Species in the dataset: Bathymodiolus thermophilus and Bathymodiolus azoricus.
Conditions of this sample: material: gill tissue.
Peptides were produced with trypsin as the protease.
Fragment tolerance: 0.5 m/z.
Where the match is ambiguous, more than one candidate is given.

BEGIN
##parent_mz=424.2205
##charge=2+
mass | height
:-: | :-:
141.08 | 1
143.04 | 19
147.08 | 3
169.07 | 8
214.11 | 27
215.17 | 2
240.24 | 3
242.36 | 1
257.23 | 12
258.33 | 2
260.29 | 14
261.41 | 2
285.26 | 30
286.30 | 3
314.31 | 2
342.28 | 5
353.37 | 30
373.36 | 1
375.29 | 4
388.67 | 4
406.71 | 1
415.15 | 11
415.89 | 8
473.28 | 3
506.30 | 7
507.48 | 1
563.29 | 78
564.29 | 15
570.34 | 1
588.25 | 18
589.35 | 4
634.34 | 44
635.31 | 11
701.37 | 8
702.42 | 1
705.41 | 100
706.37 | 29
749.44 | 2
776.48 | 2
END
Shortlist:
- AAAAGMDIK (very strong)
Molecular formula: C35H62N10O12S
Calculated mass: 846.4269 Da
Bonds covered: 8 of 8
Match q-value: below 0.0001
Neutral mass: 846.426 Da
Order not fixed by the main ion series: none
Matched peaks:
m/z 143.04: b(2)
m/z 147.08: y(1)
m/z 214.11: b(3)
m/z 257.23: a(4)
m/z 260.29: y(2)
m/z 285.26: b(4)
m/z 342.28: b(5)
m/z 353.37: y(7)++
m/z 375.29: y(3)
m/z 388.67: y(8)++
m/z 415.15: precursor-H2O++
m/z 473.28: b(6)
m/z 506.30: y(4)
m/z 507.48: y(4) isotope
m/z 563.29: y(5)
m/z 564.29: y(5) isotope
m/z 588.25: b(7)
m/z 589.35: b(7) isotope
m/z 634.34: y(6)
m/z 635.31: y(6) isotope
m/z 701.37: b(8)
m/z 702.42: b(8) isotope
m/z 705.41: y(7)
m/z 706.37: y(7) isotope
m/z 776.48: y(8)